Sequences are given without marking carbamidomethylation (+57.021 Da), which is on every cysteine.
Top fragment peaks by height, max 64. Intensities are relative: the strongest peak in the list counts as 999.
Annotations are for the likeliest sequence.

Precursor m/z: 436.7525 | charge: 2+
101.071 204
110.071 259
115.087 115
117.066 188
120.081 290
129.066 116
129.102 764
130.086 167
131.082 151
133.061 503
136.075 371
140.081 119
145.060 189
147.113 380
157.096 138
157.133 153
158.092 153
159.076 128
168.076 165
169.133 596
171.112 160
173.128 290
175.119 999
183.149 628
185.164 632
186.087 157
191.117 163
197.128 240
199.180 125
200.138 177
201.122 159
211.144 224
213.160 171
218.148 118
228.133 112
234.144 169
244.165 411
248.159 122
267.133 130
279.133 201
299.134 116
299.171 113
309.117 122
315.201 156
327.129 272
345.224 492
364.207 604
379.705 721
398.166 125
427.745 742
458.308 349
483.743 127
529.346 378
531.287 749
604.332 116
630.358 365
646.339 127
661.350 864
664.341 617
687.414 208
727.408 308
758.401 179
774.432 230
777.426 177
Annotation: 101.071 (a1); 158.092 (a2); 168.076 (b2-H2O); 175.119 (y1); 186.087 (b2); 327.129 (b4-NH3); 345.224 (y3); 364.207 (y8-NH3 2+); 398.166 (b5-NH3); 427.745 (precursor-H2O 2+); 458.308 (y4); 529.346 (y5); 687.414 (y7); 727.408 (y8-NH3)
First choice: QGSAAIGLR
Certainty: 99%
PTMs: none | Formula: C36H65N13O12 | Theoretical neutral mass: 871.4876 Da | Backbone bonds with an ion: 5 of 8 | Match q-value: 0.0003 | Observed mass: 871.490 Da

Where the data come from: Sampled organism(s): Arabidopsis thaliana. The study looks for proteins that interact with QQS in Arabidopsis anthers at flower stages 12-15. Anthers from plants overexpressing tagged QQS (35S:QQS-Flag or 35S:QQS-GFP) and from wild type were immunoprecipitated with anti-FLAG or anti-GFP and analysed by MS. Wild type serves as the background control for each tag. The sample: material: anthers; time: flower stage 12-15; genotype: QQS overexpression (35S:QQS-Flag); extract: anti-FLAG immunoprecipitation. Protease for the digest: trypsin. Instrument = LTQ; fragmentation = HCD.